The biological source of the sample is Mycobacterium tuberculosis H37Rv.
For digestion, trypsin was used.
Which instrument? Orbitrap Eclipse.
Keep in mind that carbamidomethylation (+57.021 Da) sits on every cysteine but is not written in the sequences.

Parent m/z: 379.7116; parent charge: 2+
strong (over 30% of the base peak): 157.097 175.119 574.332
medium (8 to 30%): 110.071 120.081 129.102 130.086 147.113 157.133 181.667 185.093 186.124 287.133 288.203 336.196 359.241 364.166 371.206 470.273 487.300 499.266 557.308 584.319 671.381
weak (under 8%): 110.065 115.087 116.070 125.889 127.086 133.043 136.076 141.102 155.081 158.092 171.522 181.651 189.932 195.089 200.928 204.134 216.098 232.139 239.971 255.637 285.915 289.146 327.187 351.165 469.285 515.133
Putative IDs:
#1 SPSQALR 99%
Mods: none
Formula: C31H55N11O11
Monoisotopic mass: 757.4083 Da
Cleavages seen: 6 of 6
From protein: Probable helicase HelZ (helZ, I6YCF3)
Position in protein: 27-33
Observed mass: 757.409 Da
Residues the ladder does not order: none
Matched peaks:
| m/z | ion |
|---|---|
| 157.097 | a2 |
| 158.092 | y1-NH3 |
| 175.119 | y1 |
| 185.093 | b2 |
| 216.098 | internal-SQ |
| 287.133 | internal-SQA |
| 288.203 | y2 |
| 327.187 | y6-H2O²⁺ |
| 336.196 | y6²⁺ |
| 359.241 | y3 |
| 470.273 | y4-NH3 |
| 487.300 | y4 |
| 557.308 | y5-NH3 |
| 574.332 | y5 |
| 671.381 | y6 |